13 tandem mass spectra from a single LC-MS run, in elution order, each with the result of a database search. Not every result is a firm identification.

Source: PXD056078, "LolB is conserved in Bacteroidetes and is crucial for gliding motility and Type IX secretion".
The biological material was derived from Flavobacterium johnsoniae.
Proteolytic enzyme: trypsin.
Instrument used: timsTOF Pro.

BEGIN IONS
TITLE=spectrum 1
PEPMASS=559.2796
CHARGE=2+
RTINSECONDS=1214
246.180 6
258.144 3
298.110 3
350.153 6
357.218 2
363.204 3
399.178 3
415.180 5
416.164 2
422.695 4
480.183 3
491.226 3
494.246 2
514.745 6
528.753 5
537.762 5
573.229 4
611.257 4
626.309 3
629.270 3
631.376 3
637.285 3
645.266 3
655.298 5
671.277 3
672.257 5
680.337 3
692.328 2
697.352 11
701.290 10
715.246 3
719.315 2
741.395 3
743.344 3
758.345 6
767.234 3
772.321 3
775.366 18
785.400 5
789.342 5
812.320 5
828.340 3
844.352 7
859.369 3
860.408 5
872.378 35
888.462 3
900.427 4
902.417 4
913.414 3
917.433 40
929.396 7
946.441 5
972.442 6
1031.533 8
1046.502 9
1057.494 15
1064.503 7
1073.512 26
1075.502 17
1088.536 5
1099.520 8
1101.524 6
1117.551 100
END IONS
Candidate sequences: {"SLGYATQEVK and a sodium ion in place of a proton (+21.982 Da), position not fixed by the fragments": "strong"}
Neutral mass: 1116.545 Da
Explained peaks: 1117.551 (parent); 917.433 (y8); 872.378 (b8); 697.352 (y6); 246.180 (y2); 860.408 (y7); 258.144 (b3); 626.309 (y5)

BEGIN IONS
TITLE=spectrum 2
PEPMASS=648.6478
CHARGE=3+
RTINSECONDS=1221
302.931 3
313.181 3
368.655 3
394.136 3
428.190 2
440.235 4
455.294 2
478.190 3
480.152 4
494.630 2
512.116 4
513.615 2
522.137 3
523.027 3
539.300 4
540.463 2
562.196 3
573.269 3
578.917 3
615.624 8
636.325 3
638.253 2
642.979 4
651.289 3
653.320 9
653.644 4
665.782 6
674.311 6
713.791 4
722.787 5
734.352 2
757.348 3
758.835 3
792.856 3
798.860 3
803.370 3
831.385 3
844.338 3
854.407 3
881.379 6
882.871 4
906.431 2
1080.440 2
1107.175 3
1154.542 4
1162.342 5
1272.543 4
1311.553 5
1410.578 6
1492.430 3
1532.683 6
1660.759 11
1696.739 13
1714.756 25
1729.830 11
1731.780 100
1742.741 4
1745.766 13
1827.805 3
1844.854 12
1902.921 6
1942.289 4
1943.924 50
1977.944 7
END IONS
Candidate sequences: {"VIAGAANNQLADENVHGAR with an aluminium ion in place of three protons (+23.958 Da) (unlocalised)": "very weak"}
Neutral mass: 1942.922 Da
Explained peaks: 1731.780 (y17); 1943.924 (parent); 1714.756 (y17-NH3); 1844.854 (y18); 1660.759 (y16); 615.624 (y18 3+); 665.782 (y12-NH3 2+); 674.311 (y12 2+); 1532.683 (y14); 642.979 (parent-NH3 3+); 539.300 (y5); 440.235 (y4); 1827.805 (y18-NH3); 636.325 (y6-NH3); 428.190 (int. ANNQ)

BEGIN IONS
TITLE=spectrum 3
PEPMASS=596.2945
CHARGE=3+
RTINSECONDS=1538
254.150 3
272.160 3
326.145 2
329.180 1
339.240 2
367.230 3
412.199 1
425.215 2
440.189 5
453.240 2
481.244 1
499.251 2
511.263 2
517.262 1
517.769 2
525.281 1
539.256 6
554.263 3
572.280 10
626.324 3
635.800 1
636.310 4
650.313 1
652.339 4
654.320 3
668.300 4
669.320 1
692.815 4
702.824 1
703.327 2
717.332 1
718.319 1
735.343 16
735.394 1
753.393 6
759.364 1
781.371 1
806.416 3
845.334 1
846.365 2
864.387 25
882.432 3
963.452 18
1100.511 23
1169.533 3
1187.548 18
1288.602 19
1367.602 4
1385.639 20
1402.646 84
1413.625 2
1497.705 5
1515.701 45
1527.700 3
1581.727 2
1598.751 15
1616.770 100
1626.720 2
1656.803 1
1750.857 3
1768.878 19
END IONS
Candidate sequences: {"GITINTSHVEYET[Dehydrated]ANR": "weak", "GITINTSHVEYE[Dehydrated]TANR": "very weak"}
Positional isomers that this scan does not fully resolve.
Neutral mass: 1785.862 Da
Explained peaks (top candidate): 1616.770 (y14); 1402.646 (y12); 1515.701 (y13); 864.387 (y7); 1100.511 (y9); 1288.602 (y11); 963.452 (y8); 1187.548 (y10); 735.343 (y6); 1598.751 (y14-H2O); 572.280 (y5); 440.189 (int. NTSH); 1497.705 (y13-H2O); 692.815 (y12-H2O 2+); 554.263 (y5-H2O); 272.160 (b3); 806.416 (b8-H2O); 367.230 (b4-H2O); 1169.533 (y10-H2O); 254.150 (b3-H2O); 846.365 (y7-H2O); 425.215 (int. TSHV); 453.240 (b9-H2O 2+); 517.769 (b10-H2O 2+); 326.145 (int. TSH); 329.180 (int. TIN); 717.332 (y6-H2O); 718.319 (y6-NH3); 635.800 (y11-H2O 2+)

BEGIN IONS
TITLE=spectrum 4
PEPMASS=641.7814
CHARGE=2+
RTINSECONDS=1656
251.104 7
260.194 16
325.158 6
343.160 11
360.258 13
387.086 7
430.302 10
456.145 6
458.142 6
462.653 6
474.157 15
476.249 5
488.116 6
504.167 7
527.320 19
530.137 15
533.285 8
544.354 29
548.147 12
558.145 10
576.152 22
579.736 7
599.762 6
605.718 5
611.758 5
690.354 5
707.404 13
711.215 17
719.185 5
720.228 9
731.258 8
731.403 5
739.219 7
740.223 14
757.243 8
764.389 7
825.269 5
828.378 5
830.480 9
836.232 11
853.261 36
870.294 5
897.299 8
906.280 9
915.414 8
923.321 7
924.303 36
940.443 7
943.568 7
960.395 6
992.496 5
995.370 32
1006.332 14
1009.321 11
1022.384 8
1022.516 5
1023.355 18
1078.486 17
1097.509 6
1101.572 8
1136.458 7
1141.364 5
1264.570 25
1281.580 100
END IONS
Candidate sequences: {"ADYSDYNAVIK with an aluminium ion in place of three protons (+23.958 Da); the site is not settled": "strong"}
Neutral mass: 1281.548 Da
Explained peaks: 924.303 (b8); 853.261 (b7); 995.370 (a9); 544.354 (y5); 576.152 (b5); 527.320 (y5-NH3); 1023.355 (b9); 260.194 (y2); 1006.332 (b9-NH3); 707.404 (y6); 836.232 (b7-NH3); 430.302 (y4); 558.145 (b5-H2O); 906.280 (b8-H2O); 739.219 (b6); 1136.458 (b10); 825.269 (a7)

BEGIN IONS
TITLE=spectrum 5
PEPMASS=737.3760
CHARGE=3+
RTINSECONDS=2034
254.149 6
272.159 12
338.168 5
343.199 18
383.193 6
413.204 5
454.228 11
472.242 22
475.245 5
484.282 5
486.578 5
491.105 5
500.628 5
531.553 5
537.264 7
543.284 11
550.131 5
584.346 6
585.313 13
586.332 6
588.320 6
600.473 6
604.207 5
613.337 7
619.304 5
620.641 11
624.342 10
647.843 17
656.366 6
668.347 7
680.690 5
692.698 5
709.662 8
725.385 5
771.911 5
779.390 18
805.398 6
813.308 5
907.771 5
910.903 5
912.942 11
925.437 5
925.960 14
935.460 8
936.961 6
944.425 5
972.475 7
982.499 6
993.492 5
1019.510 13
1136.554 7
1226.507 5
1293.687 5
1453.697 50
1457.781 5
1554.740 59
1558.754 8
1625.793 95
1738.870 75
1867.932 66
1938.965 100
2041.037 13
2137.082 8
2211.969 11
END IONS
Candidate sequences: {"ATVAQ[Deamidated]IATC[Carbamidomethyl]PITGEAHLYHR": "very strong"}
Modifications: deamidation on Q5 and carbamidomethylation on C9 | Chemical formula: C96H152N28O30S | Calculated mass: 2209.0950 Da | Intensity explained: 68% | Neutral mass: 2209.106 Da | Order not shown by the fragments: A1-T2, P10-T12, G13-A15, Y18-R20
Explained peaks: 1938.965 (y17); 1625.793 (y14); 1738.870 (y15); 1867.932 (y16); 1554.740 (y13); 1453.697 (y12); 472.242 (b5); 343.199 (b4); 779.390 (y6-NH3); 925.960 (y16-NH3 2+); 585.313 (b6); 1019.510 (y18 2+); 272.159 (b3); 454.228 (b5-H2O); 982.499 (y8); 254.149 (b3-H2O); 656.366 (b7); 588.320 (y4); 475.245 (y3); 925.437 (y16-H2O 2+); 1293.687 (y11); 725.385 (y5)

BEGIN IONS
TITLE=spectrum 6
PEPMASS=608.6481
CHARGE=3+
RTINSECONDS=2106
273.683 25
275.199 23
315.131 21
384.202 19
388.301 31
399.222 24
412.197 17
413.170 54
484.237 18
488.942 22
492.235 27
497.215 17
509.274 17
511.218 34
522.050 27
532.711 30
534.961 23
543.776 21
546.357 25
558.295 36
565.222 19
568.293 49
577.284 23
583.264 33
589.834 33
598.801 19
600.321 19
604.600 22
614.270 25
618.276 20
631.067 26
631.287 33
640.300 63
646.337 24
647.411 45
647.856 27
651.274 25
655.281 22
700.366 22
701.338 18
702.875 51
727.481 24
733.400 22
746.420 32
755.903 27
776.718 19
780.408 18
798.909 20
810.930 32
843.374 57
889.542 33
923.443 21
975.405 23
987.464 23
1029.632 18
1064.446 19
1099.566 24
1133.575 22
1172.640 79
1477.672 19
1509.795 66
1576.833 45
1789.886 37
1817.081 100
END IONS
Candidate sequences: {"GQEITVPGEEITSAIKK with an aluminium ion in place of three protons (+23.958 Da) (unlocalised)": "weak"}
Neutral mass: 1822.922 Da
Explained peaks: 1509.795 (y14); 647.411 (y6); 889.542 (y8); 810.930 (y15-H2O 2+); 273.683 (y5 2+); 546.357 (y5); 1099.566 (y10); 315.131 (b3); 598.801 (y11 2+); 1064.446 (b10)

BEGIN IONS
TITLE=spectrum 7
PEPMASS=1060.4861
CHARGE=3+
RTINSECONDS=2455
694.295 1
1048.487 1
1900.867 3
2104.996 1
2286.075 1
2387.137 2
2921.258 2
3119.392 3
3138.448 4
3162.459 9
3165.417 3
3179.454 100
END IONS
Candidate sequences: {"WAADSYVTTNGLPIQQTGNSQFTGDDTAAK + a sodium ion in place of a proton (+21.982 Da) (site open)": "weak"}
Neutral mass: 3178.436 Da
Explained peaks: 3179.454 (parent); 1900.867 (y18); 2387.137 (y23); 2286.075 (y22); 2104.996 (b20); 694.295 (b6)

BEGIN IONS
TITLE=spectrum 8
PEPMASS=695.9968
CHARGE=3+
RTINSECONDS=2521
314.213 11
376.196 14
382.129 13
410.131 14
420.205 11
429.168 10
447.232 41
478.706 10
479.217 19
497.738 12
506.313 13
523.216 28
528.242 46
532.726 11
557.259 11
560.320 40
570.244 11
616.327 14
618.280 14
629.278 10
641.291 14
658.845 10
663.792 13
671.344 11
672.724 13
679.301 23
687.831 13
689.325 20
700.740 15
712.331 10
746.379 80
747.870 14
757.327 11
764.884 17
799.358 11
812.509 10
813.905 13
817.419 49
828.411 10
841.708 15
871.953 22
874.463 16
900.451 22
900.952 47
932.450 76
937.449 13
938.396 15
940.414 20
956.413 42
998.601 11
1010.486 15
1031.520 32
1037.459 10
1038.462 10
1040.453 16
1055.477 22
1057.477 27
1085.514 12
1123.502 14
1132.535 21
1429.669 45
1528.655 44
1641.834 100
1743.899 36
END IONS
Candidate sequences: none found
Neutral mass: 2084.969 Da

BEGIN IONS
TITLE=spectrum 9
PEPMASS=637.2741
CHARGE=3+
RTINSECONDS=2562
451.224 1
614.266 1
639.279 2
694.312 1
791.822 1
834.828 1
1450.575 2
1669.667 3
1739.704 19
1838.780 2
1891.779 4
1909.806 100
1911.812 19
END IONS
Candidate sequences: {"AVASMFGESANLQDFER plus a calcium ion in place of two protons (+37.947 Da), site not determined": "weak"}
Neutral mass: 1908.800 Da
Explained peaks: 1739.704 (y15); 1450.575 (y12); 1838.780 (y16); 451.224 (y3); 694.312 (y5); 834.828 (y14 2+)

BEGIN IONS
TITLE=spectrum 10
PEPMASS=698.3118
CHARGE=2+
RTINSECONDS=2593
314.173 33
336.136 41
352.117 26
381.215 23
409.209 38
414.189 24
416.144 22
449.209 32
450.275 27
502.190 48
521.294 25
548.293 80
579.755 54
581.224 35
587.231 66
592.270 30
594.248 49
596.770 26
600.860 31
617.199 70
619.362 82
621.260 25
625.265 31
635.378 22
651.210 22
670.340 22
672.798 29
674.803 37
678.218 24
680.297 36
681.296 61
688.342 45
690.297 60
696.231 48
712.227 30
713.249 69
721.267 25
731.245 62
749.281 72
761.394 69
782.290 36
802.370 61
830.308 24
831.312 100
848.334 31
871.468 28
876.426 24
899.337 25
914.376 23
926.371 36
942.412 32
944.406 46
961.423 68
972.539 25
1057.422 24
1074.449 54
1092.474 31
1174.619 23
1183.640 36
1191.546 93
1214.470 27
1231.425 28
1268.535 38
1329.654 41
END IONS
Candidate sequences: {"FGVMLVNDDSFK and an aluminium ion in place of three protons (+23.958 Da), position not fixed by the fragments": "strong"}
Neutral mass: 1394.609 Da
Explained peaks: 831.312 (y7-NH3); 1191.546 (y10); 548.293 (b5); 749.281 (y6); 761.394 (b7); 961.423 (y8); 731.245 (y6-H2O); 1074.449 (y9-H2O); 502.190 (y4-H2O); 944.406 (y8-NH3); 1092.474 (y9); 848.334 (y7); 876.426 (b8); 381.215 (y3)

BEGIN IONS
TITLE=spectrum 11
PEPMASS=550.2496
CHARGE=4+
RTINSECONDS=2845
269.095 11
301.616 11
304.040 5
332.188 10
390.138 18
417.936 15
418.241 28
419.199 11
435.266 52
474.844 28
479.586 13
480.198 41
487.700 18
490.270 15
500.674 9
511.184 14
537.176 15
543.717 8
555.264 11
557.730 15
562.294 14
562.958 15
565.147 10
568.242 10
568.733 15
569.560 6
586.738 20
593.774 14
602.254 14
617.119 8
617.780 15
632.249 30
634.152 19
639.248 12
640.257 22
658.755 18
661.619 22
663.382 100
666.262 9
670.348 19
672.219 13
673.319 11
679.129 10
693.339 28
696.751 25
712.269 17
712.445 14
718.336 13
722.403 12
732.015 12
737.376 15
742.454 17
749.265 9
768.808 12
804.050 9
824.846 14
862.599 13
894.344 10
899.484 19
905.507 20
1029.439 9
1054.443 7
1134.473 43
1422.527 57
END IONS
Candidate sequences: {"NIHQAEIDSSC[Carbamidomethyl]ELIDFLR with a calcium ion in place of two protons (+37.947 Da); the site is not settled": "weak"}
Neutral mass: 2196.969 Da
Explained peaks: 663.382 (y5); 1422.527 (b12); 435.266 (y3); 480.198 (b8 2+); 418.241 (y3-NH3); 693.339 (b6); 905.507 (y7); 824.846 (b14 2+)

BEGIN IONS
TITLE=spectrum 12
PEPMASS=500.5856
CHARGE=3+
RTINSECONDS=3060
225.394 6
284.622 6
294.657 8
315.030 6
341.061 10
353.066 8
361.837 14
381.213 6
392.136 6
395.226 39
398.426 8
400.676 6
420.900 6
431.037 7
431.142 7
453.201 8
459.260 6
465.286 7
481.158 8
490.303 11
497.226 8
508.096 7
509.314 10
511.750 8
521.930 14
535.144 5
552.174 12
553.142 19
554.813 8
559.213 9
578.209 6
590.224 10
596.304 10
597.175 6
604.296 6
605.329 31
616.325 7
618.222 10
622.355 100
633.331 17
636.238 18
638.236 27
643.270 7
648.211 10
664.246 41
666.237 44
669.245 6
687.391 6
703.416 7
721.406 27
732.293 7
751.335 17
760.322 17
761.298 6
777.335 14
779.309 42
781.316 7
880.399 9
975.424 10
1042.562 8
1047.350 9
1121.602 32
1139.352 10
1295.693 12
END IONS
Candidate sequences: {"SDNPDLLVNIFTK with an aluminium ion in place of three protons (+23.958 Da); the site is not settled": "strong"}
Neutral mass: 1498.735 Da
Explained peaks: 622.355 (y5); 666.237 (b6); 779.309 (b7); 395.226 (y3); 605.329 (y5-NH3); 721.406 (y6); 638.236 (a6); 553.142 (b5); 490.303 (y4-H2O); 341.061 (b3); 648.211 (b6-H2O); 703.416 (y6-H2O); 465.286 (y8-H2O 2+); 761.298 (b7-H2O); 535.144 (b5-H2O)

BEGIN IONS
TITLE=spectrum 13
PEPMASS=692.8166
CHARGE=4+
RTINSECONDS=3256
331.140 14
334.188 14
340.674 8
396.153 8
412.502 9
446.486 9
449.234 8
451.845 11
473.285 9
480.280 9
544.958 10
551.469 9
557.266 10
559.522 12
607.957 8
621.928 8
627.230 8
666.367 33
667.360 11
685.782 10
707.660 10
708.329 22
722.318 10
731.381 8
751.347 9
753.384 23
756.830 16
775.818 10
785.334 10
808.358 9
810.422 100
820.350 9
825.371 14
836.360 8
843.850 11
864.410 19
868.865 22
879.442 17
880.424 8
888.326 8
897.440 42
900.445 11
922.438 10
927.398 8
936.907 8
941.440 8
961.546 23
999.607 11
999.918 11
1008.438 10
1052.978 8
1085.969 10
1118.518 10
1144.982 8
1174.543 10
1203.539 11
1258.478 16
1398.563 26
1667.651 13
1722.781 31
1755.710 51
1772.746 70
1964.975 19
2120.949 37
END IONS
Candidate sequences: {"DAFSNLPADDNSLISSSVSGSWVFSK and a potassium ion in place of a proton (+37.956 Da), position not fixed by the fragments": "weak"}
Neutral mass: 2767.237 Da
Explained peaks: 810.422 (y7); 1772.746 (b17); 1755.710 (b17-NH3); 897.440 (y8); 2120.949 (y20); 666.367 (y5); 1398.563 (b13); 753.384 (y6); 879.442 (y8-H2O); 331.140 (int. GSW); 900.445 (y17 2+); 1174.543 (y22 2+); 480.280 (y4); 880.424 (y8-NH3); 449.234 (y8 2+)